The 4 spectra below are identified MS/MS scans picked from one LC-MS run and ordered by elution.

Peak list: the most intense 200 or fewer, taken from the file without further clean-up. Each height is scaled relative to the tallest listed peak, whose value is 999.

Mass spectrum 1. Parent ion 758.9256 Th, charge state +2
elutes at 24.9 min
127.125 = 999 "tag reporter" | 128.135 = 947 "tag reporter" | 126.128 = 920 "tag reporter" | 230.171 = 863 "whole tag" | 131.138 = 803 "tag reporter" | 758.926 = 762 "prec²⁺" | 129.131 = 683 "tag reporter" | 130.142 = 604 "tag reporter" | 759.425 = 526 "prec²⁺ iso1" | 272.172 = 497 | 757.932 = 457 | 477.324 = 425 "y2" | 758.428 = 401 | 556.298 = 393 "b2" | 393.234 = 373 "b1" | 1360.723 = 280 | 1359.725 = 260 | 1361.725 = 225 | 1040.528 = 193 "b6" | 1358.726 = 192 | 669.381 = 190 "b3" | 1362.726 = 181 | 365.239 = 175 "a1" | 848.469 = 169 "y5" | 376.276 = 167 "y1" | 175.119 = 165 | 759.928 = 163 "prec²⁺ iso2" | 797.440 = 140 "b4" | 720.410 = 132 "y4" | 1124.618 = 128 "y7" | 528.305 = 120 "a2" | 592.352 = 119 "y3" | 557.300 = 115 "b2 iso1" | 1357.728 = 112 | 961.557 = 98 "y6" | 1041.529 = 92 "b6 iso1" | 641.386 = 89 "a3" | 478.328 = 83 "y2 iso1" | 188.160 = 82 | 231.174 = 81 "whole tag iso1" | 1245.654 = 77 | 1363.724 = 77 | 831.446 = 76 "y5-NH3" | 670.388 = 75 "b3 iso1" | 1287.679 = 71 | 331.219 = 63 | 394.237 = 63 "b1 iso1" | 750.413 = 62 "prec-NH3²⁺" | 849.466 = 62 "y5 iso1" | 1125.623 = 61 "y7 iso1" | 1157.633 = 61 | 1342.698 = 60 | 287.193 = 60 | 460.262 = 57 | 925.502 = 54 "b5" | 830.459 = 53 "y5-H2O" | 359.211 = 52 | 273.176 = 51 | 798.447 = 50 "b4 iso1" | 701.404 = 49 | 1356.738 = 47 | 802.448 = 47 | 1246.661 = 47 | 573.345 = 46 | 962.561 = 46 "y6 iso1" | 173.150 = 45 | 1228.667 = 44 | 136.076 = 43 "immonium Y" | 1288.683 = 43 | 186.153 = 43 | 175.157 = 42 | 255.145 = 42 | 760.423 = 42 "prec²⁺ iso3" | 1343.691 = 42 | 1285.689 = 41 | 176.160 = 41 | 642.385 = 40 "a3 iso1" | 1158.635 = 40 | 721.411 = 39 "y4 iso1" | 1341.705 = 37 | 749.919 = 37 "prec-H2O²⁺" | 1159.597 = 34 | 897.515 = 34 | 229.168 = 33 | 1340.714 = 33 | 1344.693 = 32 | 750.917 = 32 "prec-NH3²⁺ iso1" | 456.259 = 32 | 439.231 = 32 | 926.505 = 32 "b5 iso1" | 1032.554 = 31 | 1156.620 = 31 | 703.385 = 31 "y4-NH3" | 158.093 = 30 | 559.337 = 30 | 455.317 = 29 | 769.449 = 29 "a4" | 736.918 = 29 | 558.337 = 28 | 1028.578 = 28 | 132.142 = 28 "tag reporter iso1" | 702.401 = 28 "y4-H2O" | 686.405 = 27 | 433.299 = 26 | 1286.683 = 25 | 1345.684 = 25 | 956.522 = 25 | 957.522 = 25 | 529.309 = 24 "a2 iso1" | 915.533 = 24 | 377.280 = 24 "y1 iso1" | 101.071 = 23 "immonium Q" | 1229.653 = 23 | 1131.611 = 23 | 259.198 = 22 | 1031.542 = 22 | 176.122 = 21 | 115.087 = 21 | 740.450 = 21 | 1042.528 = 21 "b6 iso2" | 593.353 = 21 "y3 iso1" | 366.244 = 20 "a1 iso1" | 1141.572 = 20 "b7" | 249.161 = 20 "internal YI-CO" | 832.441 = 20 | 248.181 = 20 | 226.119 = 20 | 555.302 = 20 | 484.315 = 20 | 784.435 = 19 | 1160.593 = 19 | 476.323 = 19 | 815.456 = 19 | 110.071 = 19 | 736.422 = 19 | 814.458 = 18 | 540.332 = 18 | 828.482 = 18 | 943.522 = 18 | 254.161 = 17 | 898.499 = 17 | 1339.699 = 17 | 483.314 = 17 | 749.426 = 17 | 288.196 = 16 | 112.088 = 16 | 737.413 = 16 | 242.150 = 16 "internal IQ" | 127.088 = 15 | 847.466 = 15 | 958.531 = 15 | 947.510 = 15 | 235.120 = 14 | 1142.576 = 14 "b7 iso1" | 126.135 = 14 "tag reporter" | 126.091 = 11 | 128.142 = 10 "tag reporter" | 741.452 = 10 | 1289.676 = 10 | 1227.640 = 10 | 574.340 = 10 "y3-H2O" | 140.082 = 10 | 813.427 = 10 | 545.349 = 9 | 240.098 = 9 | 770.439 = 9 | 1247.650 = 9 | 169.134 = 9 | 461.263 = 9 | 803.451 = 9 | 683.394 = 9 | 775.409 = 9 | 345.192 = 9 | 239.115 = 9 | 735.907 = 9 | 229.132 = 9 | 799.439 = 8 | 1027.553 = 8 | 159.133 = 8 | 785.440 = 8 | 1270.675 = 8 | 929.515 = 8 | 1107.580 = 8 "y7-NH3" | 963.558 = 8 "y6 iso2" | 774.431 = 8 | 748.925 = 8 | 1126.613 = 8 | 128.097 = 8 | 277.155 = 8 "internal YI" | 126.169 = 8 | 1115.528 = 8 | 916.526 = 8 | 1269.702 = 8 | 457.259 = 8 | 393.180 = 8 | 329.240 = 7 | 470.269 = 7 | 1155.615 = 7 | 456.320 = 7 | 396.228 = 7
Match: [+229.1629]-YYIQQDTK[+229.1629]
Probability: 0.99

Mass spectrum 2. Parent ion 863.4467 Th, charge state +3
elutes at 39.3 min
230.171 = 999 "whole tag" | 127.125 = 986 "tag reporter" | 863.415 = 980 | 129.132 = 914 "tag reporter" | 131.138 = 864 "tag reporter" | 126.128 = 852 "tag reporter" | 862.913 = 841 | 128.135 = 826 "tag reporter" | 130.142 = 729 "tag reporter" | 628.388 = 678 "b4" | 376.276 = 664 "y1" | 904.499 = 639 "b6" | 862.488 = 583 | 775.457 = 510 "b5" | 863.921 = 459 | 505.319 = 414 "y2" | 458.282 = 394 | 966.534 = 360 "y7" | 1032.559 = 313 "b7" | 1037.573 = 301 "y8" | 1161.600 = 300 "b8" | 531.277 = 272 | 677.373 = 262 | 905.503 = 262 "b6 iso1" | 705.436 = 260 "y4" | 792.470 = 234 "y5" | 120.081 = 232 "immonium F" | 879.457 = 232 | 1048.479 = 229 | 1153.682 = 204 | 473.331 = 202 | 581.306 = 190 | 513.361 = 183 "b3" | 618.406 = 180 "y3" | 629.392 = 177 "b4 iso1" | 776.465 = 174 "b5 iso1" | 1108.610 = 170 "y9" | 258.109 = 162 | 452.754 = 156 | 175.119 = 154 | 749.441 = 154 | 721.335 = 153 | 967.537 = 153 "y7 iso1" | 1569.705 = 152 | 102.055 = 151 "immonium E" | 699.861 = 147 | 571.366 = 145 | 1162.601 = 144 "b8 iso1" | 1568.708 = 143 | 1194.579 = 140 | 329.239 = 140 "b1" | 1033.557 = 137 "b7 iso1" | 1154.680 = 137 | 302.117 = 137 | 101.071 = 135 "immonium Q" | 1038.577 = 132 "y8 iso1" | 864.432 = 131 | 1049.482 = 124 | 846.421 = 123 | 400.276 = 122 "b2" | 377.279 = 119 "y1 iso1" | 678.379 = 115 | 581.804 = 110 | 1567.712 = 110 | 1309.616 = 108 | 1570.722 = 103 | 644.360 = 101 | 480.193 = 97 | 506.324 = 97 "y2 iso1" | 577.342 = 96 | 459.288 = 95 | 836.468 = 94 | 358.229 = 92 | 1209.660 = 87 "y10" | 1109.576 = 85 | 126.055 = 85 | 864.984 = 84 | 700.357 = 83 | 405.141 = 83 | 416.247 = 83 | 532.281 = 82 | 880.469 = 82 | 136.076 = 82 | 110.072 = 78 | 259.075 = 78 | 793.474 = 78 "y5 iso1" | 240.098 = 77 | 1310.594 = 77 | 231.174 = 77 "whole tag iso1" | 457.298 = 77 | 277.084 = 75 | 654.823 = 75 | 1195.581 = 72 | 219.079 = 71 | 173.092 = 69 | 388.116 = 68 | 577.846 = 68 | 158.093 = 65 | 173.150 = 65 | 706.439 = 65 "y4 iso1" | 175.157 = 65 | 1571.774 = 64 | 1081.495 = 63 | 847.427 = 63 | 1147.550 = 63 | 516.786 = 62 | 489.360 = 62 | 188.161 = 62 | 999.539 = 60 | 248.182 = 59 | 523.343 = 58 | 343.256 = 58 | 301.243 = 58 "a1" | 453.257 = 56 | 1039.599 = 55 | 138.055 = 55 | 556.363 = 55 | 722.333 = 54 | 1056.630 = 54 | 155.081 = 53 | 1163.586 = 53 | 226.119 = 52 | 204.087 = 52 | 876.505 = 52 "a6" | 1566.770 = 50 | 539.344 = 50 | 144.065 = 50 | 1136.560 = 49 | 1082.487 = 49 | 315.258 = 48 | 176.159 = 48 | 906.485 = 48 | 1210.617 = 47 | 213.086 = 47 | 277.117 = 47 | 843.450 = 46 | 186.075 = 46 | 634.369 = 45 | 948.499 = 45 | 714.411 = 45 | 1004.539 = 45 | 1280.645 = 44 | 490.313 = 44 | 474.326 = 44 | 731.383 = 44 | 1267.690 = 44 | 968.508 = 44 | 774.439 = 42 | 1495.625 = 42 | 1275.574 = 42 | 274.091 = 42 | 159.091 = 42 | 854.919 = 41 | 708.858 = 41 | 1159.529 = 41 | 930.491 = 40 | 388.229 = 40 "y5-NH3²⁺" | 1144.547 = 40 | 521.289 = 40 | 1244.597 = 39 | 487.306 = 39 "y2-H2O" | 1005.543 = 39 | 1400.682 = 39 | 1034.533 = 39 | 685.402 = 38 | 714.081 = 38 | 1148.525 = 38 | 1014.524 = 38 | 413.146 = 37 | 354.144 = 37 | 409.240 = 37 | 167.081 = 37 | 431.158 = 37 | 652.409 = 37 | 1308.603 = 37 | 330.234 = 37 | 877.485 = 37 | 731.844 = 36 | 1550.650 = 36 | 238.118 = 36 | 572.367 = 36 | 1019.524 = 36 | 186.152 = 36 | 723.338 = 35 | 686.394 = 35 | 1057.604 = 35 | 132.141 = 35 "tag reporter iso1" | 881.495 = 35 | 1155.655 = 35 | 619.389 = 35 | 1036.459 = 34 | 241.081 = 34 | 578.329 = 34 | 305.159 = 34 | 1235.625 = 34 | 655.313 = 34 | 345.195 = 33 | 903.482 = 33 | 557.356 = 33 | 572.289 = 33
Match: [+229.1629]-VALDFEQEM[+15.9949]ATAASSSSLEK[+229.1629]
Probability: 0.99

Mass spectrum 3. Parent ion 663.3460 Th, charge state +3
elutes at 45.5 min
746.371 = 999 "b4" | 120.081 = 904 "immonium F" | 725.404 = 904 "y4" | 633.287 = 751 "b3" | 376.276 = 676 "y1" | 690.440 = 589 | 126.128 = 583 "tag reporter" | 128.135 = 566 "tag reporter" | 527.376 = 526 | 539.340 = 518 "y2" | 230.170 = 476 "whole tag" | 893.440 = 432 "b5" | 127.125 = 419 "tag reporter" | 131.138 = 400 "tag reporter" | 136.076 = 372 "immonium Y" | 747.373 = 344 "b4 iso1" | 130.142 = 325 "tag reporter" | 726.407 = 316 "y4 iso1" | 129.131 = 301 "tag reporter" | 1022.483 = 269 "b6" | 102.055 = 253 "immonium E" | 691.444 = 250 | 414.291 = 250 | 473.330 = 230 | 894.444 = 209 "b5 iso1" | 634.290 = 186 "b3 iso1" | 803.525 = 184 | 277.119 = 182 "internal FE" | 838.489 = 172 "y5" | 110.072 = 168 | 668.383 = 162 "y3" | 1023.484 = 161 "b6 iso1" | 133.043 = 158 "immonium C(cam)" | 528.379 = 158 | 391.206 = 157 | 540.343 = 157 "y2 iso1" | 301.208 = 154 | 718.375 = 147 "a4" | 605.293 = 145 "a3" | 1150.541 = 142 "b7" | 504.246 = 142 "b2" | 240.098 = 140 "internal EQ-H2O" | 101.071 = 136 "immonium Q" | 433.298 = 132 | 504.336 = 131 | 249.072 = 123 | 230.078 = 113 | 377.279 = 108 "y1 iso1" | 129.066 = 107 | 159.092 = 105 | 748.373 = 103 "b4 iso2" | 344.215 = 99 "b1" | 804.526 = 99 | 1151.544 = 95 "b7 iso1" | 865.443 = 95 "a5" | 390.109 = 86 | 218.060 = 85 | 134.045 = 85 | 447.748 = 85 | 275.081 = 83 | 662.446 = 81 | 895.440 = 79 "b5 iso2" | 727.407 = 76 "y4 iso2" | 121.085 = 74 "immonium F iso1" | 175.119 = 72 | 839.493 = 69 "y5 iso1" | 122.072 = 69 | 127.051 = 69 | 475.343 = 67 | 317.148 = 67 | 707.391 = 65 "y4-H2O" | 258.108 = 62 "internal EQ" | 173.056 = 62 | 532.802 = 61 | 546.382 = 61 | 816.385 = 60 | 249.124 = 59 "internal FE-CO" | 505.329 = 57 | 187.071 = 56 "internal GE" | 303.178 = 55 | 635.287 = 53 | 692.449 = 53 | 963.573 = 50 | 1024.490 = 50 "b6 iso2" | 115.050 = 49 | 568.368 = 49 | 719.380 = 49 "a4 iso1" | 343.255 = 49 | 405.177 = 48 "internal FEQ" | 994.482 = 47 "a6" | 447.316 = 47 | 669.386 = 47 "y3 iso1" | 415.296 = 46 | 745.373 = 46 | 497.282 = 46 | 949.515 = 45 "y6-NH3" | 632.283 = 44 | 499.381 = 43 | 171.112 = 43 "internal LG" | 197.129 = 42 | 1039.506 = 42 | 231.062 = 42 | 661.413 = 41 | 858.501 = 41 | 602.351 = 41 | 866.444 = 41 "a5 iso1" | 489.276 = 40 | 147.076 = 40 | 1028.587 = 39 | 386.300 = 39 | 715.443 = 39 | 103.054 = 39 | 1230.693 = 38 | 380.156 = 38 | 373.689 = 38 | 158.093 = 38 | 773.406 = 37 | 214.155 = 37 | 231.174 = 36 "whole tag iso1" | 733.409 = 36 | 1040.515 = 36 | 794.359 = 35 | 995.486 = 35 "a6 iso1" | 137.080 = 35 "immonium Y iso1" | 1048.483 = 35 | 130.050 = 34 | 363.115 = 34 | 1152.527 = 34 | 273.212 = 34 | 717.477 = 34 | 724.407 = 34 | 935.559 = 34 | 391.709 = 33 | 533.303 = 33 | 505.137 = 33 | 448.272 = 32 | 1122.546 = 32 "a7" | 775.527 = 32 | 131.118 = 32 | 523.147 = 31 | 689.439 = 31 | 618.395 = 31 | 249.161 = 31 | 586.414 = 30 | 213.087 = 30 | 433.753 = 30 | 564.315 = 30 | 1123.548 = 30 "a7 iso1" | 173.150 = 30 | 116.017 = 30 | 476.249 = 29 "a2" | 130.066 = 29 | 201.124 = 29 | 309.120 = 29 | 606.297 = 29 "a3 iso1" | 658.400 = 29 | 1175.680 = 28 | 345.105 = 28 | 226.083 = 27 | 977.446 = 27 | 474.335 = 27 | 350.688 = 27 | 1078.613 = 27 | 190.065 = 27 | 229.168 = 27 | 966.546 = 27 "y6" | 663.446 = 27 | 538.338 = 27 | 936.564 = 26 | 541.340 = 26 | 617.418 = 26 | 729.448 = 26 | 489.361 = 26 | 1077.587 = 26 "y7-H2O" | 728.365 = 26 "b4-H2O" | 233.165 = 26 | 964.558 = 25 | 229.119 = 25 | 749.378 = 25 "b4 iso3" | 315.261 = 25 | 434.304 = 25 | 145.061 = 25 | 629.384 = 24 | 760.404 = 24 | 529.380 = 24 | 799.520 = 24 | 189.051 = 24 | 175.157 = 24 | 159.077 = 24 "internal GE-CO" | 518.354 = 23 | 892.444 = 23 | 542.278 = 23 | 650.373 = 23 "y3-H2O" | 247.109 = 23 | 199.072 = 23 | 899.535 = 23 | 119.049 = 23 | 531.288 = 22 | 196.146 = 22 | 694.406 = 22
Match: [+229.1629]-NC[+57.0215]ELFEQLGEYK[+229.1629]
Probability: 0.99

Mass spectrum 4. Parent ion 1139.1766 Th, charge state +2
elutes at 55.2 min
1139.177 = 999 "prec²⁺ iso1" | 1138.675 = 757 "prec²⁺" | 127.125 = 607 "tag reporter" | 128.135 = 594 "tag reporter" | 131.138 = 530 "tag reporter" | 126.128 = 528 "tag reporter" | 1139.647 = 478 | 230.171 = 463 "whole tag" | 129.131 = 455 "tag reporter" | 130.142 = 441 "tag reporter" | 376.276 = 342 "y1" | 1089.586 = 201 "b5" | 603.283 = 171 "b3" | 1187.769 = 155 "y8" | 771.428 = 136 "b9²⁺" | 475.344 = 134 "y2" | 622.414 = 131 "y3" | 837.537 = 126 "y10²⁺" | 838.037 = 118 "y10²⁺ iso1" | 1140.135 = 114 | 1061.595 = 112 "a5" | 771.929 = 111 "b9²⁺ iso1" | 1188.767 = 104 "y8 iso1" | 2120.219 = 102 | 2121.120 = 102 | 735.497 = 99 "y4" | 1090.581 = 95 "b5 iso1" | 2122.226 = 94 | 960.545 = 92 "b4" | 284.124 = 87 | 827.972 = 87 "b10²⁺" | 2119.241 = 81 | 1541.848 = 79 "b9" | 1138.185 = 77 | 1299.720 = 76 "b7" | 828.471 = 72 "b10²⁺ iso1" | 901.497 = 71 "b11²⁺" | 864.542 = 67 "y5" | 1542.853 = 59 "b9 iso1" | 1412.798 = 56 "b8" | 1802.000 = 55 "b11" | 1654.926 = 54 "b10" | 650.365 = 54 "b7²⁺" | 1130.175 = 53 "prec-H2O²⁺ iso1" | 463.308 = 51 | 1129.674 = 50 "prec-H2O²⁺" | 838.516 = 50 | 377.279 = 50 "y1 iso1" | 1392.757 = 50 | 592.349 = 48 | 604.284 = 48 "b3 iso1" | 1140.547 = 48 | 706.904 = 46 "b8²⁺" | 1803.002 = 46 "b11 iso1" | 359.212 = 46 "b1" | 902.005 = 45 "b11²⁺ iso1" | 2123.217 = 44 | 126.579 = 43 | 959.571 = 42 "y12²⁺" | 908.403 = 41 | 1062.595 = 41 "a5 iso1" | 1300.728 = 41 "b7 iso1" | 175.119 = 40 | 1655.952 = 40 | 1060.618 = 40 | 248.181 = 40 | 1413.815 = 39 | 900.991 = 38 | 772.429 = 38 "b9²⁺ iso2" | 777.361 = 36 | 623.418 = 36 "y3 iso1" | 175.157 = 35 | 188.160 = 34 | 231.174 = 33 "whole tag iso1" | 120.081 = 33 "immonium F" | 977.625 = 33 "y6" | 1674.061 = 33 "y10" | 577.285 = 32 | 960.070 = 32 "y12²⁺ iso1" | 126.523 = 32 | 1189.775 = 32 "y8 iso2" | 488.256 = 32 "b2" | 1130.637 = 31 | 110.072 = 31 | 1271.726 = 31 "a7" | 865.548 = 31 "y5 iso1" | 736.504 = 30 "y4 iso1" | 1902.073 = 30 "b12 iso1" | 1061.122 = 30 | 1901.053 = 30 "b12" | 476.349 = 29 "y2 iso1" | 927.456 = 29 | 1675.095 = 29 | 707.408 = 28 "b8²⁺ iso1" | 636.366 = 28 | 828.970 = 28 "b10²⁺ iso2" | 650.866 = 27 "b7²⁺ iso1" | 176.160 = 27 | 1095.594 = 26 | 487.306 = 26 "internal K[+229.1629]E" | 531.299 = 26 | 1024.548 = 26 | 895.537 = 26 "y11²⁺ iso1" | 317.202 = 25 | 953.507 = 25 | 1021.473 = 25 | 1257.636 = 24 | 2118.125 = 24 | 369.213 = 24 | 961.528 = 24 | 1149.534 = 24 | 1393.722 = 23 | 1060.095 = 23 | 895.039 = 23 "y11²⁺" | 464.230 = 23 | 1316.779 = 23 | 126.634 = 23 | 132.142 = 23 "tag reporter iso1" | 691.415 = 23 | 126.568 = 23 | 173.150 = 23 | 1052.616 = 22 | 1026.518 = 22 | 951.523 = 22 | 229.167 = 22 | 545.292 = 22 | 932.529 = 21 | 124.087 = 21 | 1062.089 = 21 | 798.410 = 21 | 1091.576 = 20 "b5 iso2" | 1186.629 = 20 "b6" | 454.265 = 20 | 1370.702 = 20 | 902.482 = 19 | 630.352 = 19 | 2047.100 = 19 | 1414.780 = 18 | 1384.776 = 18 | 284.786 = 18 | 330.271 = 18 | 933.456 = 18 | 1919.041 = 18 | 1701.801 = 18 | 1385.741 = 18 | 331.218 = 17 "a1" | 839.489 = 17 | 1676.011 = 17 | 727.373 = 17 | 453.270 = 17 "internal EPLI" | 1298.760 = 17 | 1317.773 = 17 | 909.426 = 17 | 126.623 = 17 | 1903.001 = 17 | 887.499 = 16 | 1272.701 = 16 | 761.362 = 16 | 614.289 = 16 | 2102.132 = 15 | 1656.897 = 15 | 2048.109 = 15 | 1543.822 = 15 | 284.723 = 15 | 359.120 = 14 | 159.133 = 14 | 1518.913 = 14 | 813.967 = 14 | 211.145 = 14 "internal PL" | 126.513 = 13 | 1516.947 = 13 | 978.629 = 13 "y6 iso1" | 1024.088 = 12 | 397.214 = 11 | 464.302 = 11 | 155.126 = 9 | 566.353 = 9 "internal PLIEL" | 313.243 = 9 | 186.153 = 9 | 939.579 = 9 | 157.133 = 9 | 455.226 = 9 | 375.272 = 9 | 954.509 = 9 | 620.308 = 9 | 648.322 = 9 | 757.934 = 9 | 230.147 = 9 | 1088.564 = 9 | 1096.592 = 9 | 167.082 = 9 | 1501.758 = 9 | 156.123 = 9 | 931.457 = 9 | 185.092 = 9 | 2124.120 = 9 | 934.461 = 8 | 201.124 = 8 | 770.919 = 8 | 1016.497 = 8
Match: [+229.1629]-EEDK[+229.1629]EPLIELFVK[+229.1629] isolated at M+1
Probability: 0.99

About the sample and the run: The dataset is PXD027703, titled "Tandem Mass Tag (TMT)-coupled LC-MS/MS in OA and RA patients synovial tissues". The sample originates from Homo sapiens. Experimental condition: run type: fraction series; material: synovial tissue; mixed groups: rheumatoid arthritis pools and osteoarthritis pools; extract: high pH reversed-phase peptide fraction. The proteins had been digested by trypsin. Note that the data were acquired on Q Exactive with HCD fragmentation.